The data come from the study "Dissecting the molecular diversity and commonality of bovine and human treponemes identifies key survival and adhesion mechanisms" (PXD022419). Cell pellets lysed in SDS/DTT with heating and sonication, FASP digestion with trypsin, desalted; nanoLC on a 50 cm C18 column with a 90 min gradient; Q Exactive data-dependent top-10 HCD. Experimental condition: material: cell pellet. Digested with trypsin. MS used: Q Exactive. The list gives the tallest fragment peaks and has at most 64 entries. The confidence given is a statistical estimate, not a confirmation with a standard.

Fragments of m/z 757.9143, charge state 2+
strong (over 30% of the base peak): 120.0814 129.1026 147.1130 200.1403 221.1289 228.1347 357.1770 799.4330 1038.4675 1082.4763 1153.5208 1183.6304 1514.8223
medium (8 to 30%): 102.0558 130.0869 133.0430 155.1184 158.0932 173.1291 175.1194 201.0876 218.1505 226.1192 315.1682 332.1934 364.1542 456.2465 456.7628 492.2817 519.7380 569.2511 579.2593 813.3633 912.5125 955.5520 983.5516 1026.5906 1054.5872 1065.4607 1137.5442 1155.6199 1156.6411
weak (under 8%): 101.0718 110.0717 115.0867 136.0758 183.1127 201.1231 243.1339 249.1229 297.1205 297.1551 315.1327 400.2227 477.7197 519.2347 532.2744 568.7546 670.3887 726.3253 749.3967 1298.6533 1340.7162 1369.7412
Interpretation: RSELLAELAAENAK
Confidence: 99%
Chemical formula: C64H111N19O23 | Theoretical neutral mass: 1513.8100 Da | Bond coverage: 8 of 13 | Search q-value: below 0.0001 | Source protein: Band 7 domain-containing protein (FUT82_07710, A0A0B7H018) | Location: 221-234 | Order not fixed by the main ion series: R1-A6
Fragment assignments: 200.1403 y2-H2O, 799.4330 b7, 1514.8223 precursor, 129.1026 y1-H2O, 147.1130 y1, 1183.6304 b11, 218.1505 y2, 983.5516 b9, 1054.5872 b10, 332.1934 y3, 130.0869 y1-NH3, 955.5520 a9, 102.0558 imm E, 912.5125 b8, 492.2817 b9(2+), 315.1682 y3-NH3, 456.7628 b8(2+), 1026.5906 a10, 297.1205 internal AEN-H2O, 532.2744 y5, 1340.7162 y13-H2O, 315.1327 internal AEN, 400.2227 b7(2+), 670.3887 b6, 201.1231 y2-NH3, 749.3967 precursor-NH3(2+)